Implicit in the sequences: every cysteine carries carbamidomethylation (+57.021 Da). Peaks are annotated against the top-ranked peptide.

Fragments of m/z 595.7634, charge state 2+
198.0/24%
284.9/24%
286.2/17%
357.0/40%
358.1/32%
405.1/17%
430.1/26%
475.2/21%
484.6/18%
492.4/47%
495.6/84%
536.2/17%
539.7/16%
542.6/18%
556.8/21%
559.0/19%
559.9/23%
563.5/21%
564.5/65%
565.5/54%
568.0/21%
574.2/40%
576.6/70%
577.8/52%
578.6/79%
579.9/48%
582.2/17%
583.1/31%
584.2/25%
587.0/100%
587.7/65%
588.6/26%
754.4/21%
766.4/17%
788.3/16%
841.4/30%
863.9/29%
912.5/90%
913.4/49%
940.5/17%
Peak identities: 405.1 [y3 +ETR] | 492.4 [y4 +S] | 754.4 [y6 +YV] | 841.4 [y7 +S] | 912.5 [y8 +A] | 475.2 [y4-NH3] | 582.2 [b5-H2O] | 587.0 [precursor-H2O++] | 913.4 [y8 M+1]
Assignment: M(+15.99)MASYVSETR, leaning; or MM(+15.99)ASYVSETR, doubtful
Organism: Ceratopteris richardii | Observed mass: 1189.512 Da

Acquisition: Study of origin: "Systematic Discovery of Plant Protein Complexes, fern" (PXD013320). Organism of origin: Ceratopteris richardii. The protein sample was treated with trypsin for digestion. Instrument: Orbitrap Fusion. The fragment scans are low resolution (about ±0.5 m/z).